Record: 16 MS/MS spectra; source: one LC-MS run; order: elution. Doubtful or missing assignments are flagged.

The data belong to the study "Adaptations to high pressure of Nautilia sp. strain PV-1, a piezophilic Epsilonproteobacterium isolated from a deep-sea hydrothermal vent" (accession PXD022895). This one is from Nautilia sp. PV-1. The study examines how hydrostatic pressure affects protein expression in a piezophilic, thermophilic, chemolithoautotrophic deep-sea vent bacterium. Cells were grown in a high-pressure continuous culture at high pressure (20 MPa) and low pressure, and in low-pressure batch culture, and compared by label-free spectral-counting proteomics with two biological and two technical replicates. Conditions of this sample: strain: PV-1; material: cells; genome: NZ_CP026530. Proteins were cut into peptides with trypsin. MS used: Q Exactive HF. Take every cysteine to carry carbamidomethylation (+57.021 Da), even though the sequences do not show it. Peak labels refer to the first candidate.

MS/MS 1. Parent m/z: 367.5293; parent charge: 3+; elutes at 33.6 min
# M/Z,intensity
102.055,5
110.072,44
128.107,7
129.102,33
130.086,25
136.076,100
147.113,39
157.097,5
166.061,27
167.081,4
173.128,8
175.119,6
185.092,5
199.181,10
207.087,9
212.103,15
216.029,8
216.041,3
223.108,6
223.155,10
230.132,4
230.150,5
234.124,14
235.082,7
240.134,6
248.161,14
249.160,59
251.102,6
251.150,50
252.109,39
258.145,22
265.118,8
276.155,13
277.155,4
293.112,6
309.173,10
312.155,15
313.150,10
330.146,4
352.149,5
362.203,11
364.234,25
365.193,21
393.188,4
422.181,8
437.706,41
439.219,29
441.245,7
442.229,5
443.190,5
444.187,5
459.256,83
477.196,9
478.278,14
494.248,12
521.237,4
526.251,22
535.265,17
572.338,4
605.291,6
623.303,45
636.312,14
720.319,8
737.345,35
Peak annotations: nothing assigned
Proposed peptides: unidentified
Neutral mass: 1099.566 Da

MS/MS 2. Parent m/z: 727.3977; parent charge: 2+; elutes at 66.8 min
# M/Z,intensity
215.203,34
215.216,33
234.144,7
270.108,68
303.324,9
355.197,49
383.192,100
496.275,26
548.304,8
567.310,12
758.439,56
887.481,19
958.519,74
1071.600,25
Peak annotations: y2 = 234.144; y5 = 548.304; y7 = 758.439; y8 = 887.481; y9 = 958.519; y10 = 1071.600; b3 = 270.108; b4 = 383.192; b5 = 496.275; b6 = 567.310; a4 = 355.197
Proposed peptides:
1. [Delta:H(2)C(2)]-AGDLIAEPIKGESK | probable
Neutral mass: 1452.781 Da

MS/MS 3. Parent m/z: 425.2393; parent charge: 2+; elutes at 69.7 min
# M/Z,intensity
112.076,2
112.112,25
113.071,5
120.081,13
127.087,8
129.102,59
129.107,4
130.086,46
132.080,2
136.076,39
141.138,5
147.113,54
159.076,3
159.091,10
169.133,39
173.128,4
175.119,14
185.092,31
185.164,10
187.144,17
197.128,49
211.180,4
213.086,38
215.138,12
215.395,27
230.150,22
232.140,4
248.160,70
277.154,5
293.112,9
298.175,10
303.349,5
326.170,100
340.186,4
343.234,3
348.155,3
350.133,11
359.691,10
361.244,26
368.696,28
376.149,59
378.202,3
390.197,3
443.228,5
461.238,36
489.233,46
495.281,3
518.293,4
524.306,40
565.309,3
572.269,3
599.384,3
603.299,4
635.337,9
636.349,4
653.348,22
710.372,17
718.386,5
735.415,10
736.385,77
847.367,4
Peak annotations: y1 = 147.113; y2 = 248.160; y3 = 361.244; y4 = 524.306; y5 = 653.348; y6 = 710.372; b2 = 197.128; b3 = 326.170; b4 = 489.233; y1-18 = 129.102; y1-17 = 130.086; y2-18 = 230.150; y3-18 = 343.234; y5-18 = 635.337; a1 = 112.112; a2 = 169.133; a3 = 298.175; a4 = 461.238; int(LT-28) = 187.144; int(LT) = 215.138; int(YL) = 277.154; int(EY) = 293.112; int(GEY) = 350.133; int(YLT) = 378.202; immonium Y = 136.076
Proposed peptides:
1. [Delta:H(2)C(2)]-LGEYLTK | probable
Neutral mass: 848.464 Da

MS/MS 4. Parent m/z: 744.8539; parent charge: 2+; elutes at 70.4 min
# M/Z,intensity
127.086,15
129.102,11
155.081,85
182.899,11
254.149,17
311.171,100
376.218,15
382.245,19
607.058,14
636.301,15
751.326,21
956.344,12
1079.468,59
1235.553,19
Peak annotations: y4 = 376.218; y6 = 636.301; y7 = 751.326; y10 = 1079.468; y12 = 1235.553; b2 = 155.081; b3 = 254.149; b4 = 311.171; y1-18 = 129.102; a2 = 127.086
Proposed peptides:
1. [Delta:H(2)C(2)]-AGVGVDNVDMEAASK | probable
Neutral mass: 1487.693 Da

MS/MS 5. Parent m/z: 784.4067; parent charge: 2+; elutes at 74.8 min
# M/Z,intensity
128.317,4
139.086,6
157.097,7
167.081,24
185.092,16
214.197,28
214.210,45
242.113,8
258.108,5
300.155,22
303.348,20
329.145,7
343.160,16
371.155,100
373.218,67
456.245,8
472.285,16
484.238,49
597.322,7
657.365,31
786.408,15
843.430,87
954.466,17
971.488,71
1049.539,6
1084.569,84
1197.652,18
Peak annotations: y3 = 373.218; y4 = 472.285; y6 = 657.365; y7 = 786.408; y8 = 843.430; y9 = 971.488; y10 = 1084.569; y11 = 1197.652; b2 = 185.092; b3 = 242.113; b4 = 371.155; b5 = 484.238; b6 = 597.322; y9-17 = 954.466; b2-18 = 167.081; a2 = 157.097; a4 = 343.160; a5 = 456.245; int(AGE) = 258.108; int(GEI) = 300.155
Proposed peptides:
1. [Acetyl]-AAGEILQGEGQVPTR | probable
Neutral mass: 1566.799 Da

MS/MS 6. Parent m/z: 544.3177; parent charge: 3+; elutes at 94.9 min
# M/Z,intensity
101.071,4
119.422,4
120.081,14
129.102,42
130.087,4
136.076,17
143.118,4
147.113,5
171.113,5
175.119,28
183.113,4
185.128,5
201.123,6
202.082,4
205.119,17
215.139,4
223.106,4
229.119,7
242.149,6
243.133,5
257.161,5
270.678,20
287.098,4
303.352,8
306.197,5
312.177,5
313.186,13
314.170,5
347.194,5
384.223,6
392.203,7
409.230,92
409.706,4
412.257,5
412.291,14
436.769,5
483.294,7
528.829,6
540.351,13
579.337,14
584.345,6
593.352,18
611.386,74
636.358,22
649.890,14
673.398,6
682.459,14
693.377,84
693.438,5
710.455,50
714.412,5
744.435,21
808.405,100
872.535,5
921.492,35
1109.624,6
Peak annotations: nothing assigned
Proposed peptides: none found
Neutral mass: 1629.931 Da

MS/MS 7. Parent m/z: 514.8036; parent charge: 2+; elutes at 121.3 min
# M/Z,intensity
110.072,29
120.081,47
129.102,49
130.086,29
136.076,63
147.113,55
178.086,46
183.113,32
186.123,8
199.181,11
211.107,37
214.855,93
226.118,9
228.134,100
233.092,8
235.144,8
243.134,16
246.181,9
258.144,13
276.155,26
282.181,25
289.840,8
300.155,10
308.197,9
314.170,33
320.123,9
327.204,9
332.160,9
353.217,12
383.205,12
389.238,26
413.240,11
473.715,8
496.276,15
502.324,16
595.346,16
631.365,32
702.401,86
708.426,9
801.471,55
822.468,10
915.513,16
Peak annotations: nothing assigned
Proposed peptides: no peptide assigned
Neutral mass: 1027.593 Da

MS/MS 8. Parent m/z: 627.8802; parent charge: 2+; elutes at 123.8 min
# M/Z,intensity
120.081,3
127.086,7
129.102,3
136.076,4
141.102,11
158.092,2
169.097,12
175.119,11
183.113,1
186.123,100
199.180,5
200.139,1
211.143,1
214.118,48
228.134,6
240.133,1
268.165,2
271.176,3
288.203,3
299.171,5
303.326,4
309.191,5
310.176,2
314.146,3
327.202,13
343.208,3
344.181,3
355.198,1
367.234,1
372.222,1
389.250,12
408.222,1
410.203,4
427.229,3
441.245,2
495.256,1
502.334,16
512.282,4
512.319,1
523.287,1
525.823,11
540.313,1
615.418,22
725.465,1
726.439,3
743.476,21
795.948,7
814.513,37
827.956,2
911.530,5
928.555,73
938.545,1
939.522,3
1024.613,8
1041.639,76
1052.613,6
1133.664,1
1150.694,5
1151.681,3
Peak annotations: nothing assigned
Proposed peptides: unknown
Neutral mass: 1253.746 Da

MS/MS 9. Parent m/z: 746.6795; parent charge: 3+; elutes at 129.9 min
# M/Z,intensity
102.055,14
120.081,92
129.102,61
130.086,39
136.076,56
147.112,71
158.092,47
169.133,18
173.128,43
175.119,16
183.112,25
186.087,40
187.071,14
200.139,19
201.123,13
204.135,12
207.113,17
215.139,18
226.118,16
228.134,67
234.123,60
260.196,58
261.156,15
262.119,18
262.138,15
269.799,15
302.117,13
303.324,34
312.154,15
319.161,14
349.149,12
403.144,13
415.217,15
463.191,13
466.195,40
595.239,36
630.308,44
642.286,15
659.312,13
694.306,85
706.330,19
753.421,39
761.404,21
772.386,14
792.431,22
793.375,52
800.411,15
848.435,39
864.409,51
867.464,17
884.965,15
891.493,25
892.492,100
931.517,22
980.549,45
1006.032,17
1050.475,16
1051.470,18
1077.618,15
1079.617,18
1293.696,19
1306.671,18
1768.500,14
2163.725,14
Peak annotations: y1 = 147.112; y2 = 204.135; y3 = 319.161; y4 = 466.195; y5 = 595.239; y6 = 694.306; y7 = 793.375; y8 = 864.409; y10 = 1050.475; b2 = 262.119; b3 = 349.149; b4 = 463.191; b6 = 659.312; y1-18 = 129.102; y1-17 = 130.086; y6-64 = 630.308; y8-64 = 800.411; b6-17 = 642.286; a2 = 234.123; int(SAED) = 403.144; immonium E = 102.055; immonium F = 120.081; y10 iso1 = 1051.470
Proposed peptides:
1. NFSNPVLESAEDAAVVEM[Oxidation]N[Deamidated]GK | secure
Neutral mass: 2237.017 Da

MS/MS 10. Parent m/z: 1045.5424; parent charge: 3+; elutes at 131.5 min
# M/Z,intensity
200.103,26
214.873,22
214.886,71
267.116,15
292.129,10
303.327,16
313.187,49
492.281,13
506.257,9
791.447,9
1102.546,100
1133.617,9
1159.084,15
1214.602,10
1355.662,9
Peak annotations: nothing assigned
Proposed peptides: no reliable match
Neutral mass: 3133.605 Da

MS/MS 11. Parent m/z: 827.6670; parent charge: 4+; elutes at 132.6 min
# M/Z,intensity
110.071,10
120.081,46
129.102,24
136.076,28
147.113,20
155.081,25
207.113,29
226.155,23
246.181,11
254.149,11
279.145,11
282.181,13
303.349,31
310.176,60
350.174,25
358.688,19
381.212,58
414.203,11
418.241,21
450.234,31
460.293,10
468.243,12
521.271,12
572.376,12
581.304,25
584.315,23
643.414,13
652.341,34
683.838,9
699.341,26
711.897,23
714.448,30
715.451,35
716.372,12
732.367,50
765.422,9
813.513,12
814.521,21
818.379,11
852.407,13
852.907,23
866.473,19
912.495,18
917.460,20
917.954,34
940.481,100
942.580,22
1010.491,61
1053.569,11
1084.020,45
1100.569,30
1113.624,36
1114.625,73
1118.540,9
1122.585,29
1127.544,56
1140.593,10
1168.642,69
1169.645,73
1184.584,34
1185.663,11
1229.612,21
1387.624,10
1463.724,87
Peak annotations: y4 = 418.241; y5 = 581.304; y6 = 652.341; y7 = 765.422; y8 = 866.473; y10 = 1100.569; y11 = 1229.612; y12^2 = 683.838; y13 = 1463.724; y13^2 = 732.367; y16^2 = 917.460; y18^2 = 1010.491; y19^2 = 1084.020; y20^2 = 1127.544; b5 = 584.315; b8 = 940.481; b9 = 1053.569; b10 = 1140.593; y15-17^2 = 852.407; y20-18^2 = 1118.540; b10-18 = 1122.585; a8 = 912.495; int(IQEP) = 468.243; immonium H = 110.071; immonium F = 120.081; immonium Y = 136.076; y15-17^2 iso1 = 852.907; y16^2 iso1 = 917.954
Proposed peptides:
1. AREINEQVLSFGEIQEPHESFTIAYGSVR selected as M+1 | secure
Neutral mass: 3306.639 Da (M+1 peak)

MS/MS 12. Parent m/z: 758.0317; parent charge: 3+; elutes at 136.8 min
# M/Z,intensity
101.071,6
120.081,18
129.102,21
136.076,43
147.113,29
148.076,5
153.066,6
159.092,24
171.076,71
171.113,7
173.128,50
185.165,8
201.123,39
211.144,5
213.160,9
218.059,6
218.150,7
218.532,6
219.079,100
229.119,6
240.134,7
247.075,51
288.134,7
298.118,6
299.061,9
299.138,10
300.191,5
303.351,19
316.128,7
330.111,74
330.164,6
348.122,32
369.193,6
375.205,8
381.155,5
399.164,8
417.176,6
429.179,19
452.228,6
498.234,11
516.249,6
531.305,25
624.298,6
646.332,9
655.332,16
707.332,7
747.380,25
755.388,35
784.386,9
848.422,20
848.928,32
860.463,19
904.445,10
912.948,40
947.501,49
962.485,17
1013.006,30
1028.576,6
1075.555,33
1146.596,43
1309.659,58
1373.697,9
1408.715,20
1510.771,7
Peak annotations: y1 = 147.113; y3 = 375.205; y4 = 531.305; y5 = 646.332; y6 = 747.380; y7 = 860.463; y8 = 947.501; y9 = 1075.555; y10 = 1146.596; y11 = 1309.659; y11^2 = 655.332; y12 = 1408.715; y13^2 = 755.388; y14^2 = 848.422; y15^2 = 912.948; y16^2 = 962.485; y17^2 = 1013.006; b2 = 247.075; b3 = 348.122; y1-18 = 129.102; y15-17^2 = 904.445; b3-18 = 330.111; b4-18 = 429.179; a2 = 219.079; int(TV-28) = 173.128; int(TV) = 201.123; int(VE) = 229.119; int(WT) = 288.134; int(EW-18) = 298.118; int(EW) = 316.128; int(TVE) = 330.164; int(EWT-18) = 399.164; int(EWT) = 417.176; immonium Q = 101.071; immonium Y = 136.076; immonium W = 159.092; y14^2 iso1 = 848.928
Proposed peptides:
1. DMTVEWTVYAQSLTDRPMK selected as M+1 | secure
Neutral mass: 2271.073 Da (M+1 peak)

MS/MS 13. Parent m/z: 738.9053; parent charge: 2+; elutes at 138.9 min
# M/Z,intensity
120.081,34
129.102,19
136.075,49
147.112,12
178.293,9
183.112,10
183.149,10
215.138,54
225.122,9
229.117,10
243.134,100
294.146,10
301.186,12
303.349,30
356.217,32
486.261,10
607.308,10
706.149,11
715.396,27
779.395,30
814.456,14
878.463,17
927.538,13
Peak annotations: y1 = 147.112; y2 = 294.146; y5 = 607.308; y7 = 779.395; y8 = 878.463; b2 = 243.134; b3 = 356.217; y1-18 = 129.102; y3-64 = 301.186; y7-64 = 715.396; b2-18 = 225.122; a2 = 215.138
Proposed peptides:
1. ELIEIVTAIEAM[Oxidation]K selected as M+1 | secure
Neutral mass: 1475.796 Da (M+1 peak)

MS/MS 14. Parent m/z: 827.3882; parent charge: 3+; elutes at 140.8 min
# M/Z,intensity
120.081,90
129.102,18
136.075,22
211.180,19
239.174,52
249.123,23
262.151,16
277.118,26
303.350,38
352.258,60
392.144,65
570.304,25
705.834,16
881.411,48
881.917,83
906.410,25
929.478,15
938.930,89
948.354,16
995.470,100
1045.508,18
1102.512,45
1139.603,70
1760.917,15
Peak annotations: y2 = 262.151; y16^2 = 881.411; y17^2 = 938.930; y18^2 = 995.470; y20^2 = 1102.512; b2 = 277.118; b3 = 392.144; a2 = 249.123; immonium F = 120.081; y16^2 iso1 = 881.917
Proposed peptides:
1. FEDVIDGFTVTTQVDELTGESR, carrying a sodium ion in place of a proton (+21.982 Da) at an undetermined site | uncertain
Neutral mass: 2479.143 Da

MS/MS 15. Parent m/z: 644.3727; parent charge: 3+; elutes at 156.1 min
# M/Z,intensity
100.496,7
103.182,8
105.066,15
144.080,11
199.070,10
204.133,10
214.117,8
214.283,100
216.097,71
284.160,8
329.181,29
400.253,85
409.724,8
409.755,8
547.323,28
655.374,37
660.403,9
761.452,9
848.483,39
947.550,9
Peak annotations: y2 = 204.133; y4 = 400.253; y5 = 547.323; y6 = 660.403; y7 = 761.452; y8 = 848.483; y9 = 947.550; b2 = 216.097; b3 = 329.181; b6 = 655.374; b2-17 = 199.070; int(NV) = 214.117
Proposed peptides:
1. SQLINVLSQVSTIFPVGK selected as M+1 | secure
Neutral mass: 1930.096 Da (M+1 peak)

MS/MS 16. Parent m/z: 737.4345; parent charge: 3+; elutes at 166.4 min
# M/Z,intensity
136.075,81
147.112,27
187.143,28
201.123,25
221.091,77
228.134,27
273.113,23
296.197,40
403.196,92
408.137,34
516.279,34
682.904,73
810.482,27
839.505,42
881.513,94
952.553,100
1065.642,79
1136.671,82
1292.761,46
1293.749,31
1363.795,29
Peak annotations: y1 = 147.112; y8 = 810.482; y9 = 881.513; y10 = 952.553; y11 = 1065.642; y12 = 1136.671; y14 = 1292.761; y15 = 1363.795; b2 = 221.091; y4-17^2 = 201.123; b4-18 = 403.196; b5-18 = 516.279; int(VAG) = 228.134; immonium Y = 136.075
Proposed peptides:
1. YGVTILTVAGVAIAAHAALSAIK | probable
Neutral mass: 2209.282 Da